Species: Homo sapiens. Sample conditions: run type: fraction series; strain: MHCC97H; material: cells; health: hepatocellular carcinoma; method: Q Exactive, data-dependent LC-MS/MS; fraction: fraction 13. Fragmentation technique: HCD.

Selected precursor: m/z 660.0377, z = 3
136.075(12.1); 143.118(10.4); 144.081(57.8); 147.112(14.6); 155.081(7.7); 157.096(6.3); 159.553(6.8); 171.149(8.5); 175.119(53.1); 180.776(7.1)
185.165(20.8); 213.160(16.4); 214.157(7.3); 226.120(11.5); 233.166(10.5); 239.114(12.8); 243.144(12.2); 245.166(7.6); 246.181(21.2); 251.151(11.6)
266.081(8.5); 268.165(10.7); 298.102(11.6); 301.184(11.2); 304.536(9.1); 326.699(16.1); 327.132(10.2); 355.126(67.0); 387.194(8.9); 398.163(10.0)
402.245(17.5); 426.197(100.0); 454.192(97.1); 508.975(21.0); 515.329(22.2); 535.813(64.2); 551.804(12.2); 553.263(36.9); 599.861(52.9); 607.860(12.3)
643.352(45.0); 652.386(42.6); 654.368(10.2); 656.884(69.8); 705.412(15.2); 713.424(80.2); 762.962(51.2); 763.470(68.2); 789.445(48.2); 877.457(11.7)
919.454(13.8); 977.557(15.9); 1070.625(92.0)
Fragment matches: {"y(1) +R": 175.119, "y(3) +LN": 402.245, "y(4) +L": 515.329, "y(5) +H": 652.386, "y(5)++": 326.699, "y(6) +H": 789.445, "y(9) +PIA": 1070.625, "y(9)++": 535.813, "y(10)++ +K": 599.861, "y(11)++ +N": 656.884, "y(12)++ +I": 713.424, "y(13)++ +V": 762.962, "b(3) +[Gln->pyro-Glu]-QEG": 298.102, "b(4) +G": 355.126, "b(5) +V": 454.192, "b(6) +V": 553.263, "a(5)": 426.197, "p-NH3+++": 654.368, "internal GV": 157.096, "internal VI-CO": 185.165, "internal VI": 213.160, "internal NK": 243.144, "internal HL": 251.151, "y(13)++ isotope": 763.470}
Putative peptide: [Gln->pyro-Glu]-QEGGVVINKPIAHHLLNR, 99%
Modifications: cyclisation to pyroglutamate on the N-terminus | Share of listed intensity explained: 72% | Cleavages seen: 12 of 17 | Protein match: AP-4 complex subunit beta-1 (AP4B1, Q9Y6B7) | Observed mass: 1977.091 Da | Order taken from the database: Q1-G3, P10-A12, L16-N17